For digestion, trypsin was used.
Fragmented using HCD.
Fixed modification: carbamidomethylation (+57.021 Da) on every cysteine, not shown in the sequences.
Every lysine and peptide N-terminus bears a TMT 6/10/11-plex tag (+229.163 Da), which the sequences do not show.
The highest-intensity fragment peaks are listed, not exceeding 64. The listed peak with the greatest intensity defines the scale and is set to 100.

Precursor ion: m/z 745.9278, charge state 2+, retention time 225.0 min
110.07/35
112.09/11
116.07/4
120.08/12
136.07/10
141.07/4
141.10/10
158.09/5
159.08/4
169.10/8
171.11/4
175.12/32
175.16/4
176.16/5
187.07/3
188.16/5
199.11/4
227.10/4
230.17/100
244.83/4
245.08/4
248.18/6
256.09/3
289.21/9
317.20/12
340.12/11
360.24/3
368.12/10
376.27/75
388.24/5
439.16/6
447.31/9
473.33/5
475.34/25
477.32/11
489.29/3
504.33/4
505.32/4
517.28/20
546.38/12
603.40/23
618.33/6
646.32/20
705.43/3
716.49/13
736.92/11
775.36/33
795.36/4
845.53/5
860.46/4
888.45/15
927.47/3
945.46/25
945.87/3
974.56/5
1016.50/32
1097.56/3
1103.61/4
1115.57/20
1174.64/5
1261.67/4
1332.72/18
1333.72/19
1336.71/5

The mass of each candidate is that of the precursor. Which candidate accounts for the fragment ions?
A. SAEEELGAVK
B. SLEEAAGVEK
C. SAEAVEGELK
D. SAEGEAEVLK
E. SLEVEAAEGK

SAEEELGAVK (A). b and y ions matched to peaks: 18 for A, 5 for B, 8 for C, 8 for D and 4 for E.

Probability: 99%
Matched peaks: 376.27: y1 | 475.34: y2 | 546.38: y3 | 603.40: y4 | 716.49: y5 | 845.53: y6 | 974.56: y7 | 1103.61: y8 | 1174.64: y9 | 317.20: b1 | 388.24: b2 | 517.28: b3 | 646.32: b4 | 775.36: b5 | 888.45: b6 | 945.46: b7 | 1016.50: b8 | 1115.57: b9 | 1097.56: b9-H2O | 289.21: a1 | 360.24: a2 | 489.29: a3 | 618.33: a4 | 860.46: a6 | 736.92: precursor-H2O(2+) | 171.11: internal LG | 230.17: tag ion